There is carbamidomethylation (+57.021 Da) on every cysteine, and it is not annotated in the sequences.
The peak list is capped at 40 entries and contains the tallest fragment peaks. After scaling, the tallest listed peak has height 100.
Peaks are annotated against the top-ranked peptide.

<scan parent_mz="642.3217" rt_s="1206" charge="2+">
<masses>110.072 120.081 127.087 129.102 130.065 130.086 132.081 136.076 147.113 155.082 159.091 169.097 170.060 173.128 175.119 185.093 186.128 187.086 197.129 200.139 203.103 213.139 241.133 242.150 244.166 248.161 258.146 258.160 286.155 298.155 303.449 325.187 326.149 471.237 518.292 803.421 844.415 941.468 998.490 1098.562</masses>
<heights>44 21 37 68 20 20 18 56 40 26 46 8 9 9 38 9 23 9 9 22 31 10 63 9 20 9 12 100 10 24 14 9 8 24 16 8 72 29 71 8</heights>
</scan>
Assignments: 147.113 is y1 | 248.161 is y2 | 518.292 is y5 | 844.415 is y8 | 941.468 is y9 | 471.237 is y9^2 | 998.490 is y10 | 286.155 is b2 | 129.102 is y1-H2O | 130.086 is y1-NH3 | 258.160 is a2 | 127.087 is internal-GP-CO | 155.082 is internal-GP | 258.146 is internal-GVT | 159.091 is imm W
Top hit: WVGPPNDNGVTK (99%)
Mods: none | Monoisotopic mass: 1282.6306 Da | Mass error: -1.4 ppm | Backbone bonds with an ion: 6 of 11 | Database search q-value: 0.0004 | From protein: Alpha-amylase 1A (AMY1A, P0DUB6) | Species: Homo sapiens | Observed mass: 1282.629 Da | Peptide ends: one end was not made by the enzyme

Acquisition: Sample from Homo sapiens. Conditions of this sample: material: sputum. The enzyme used for digestion was trypsin. Measurements were performed with Q Exactive HF as the instrument.